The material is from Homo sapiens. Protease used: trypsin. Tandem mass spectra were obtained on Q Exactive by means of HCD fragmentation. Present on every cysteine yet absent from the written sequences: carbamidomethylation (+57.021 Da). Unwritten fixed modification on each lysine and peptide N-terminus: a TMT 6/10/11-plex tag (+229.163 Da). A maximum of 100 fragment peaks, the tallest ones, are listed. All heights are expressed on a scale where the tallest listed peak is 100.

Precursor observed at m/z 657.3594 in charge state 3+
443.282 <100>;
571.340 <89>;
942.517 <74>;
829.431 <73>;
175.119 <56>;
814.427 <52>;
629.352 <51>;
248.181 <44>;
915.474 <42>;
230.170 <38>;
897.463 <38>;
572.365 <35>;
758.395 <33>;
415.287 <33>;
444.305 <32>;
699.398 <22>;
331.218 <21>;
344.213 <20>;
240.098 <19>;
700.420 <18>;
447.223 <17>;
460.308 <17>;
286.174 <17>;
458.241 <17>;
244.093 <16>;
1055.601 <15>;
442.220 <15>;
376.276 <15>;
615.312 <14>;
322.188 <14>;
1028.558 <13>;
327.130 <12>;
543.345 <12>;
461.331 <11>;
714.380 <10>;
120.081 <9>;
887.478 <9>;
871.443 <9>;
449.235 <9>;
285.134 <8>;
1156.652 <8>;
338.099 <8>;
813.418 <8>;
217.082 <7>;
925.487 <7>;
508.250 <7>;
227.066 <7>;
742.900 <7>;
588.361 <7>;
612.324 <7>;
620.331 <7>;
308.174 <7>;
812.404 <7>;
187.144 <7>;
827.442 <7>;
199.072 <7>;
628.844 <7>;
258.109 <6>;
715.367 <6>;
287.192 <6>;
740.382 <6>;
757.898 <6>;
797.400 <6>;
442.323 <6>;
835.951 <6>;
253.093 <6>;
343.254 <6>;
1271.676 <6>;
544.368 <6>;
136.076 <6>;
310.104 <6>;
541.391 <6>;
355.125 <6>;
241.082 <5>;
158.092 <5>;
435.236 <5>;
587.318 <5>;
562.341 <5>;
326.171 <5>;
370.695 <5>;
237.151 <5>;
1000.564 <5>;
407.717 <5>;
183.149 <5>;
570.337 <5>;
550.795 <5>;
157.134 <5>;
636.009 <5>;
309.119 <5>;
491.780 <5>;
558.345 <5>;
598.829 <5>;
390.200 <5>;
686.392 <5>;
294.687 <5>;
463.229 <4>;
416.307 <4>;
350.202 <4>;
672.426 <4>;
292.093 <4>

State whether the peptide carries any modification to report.
No, none to report.

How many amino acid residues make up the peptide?
Peptide length = 16 residues.

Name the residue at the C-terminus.
Arginine (R)

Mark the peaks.
120.08 (F immonium), 158.09 (y1-17), 175.12 (y1), 199.07 (internal-DT-18), 217.08 (internal-DT), 230.17 (tag ion), 240.10 (internal-AEG-18), 244.09 (internal-QD), 258.11 (internal-AEG), 285.13 (internal-HF), 287.19 (b1), 308.17 (internal-GLH), 322.19 (y2), 344.21 (b2), 370.70 (y6-18^2), 415.29 (a3), 442.22 (y3-17), 443.28 (b3), 543.35 (a4), 571.34 (b4), 612.32 (y5-17), 629.35 (y5), 699.40 (b5), 740.38 (y6-18), 758.40 (y6), 797.40 (b6-17), 812.40 (y7-17), 814.43 (b6), 829.43 (y7), 887.48 (a7), 897.46 (b7-18), 915.47 (b7), 925.49 (y8-17), 942.52 (y8), 1000.56 (a8), 1028.56 (b8), 1055.60 (y9), 1156.65 (y10), 1271.68 (y11)

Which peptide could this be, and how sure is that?
GGVQQDTILAEGLHFR
Est. probability: 99%